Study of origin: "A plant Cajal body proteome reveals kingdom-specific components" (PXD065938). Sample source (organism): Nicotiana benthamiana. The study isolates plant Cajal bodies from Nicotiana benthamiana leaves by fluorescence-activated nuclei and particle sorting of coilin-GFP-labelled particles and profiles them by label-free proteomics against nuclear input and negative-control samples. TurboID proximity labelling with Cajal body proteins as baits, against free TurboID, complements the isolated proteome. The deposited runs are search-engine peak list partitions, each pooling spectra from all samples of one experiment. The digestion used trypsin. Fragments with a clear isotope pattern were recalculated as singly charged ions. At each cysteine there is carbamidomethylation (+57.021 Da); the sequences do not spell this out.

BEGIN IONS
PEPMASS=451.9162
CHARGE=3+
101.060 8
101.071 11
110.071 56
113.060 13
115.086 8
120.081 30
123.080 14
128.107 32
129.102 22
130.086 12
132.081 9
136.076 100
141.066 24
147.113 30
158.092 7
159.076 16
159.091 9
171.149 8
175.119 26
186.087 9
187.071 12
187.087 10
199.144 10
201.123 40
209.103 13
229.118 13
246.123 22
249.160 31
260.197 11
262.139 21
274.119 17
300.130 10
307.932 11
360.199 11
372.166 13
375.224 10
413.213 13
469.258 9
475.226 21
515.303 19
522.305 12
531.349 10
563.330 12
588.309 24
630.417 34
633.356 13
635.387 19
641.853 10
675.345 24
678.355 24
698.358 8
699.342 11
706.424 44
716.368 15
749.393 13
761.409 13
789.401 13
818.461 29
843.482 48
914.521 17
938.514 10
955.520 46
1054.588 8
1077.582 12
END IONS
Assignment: ADLVHSAATLLDK (99%)
Chemical formula: C59H100N16O20 | Calculated mass: 1352.7300 Da | Share of listed intensity explained: 23% | Measured neutral mass: 1352.727 Da | Residues the ladder does not order: S6-L10
Ion assignments:
* 147.113 = y1
* 262.139 = y2
* 375.224 = y3
* 818.461 = y8
* 955.520 = y9
* 1054.588 = y10
* 641.853 = y12++
* 187.071 = b2
* 129.102 = y1-H2O
* 130.086 = y1-NH3
* 469.258 = y9-H2O++
* 159.076 = a2
* 110.071 = H immonium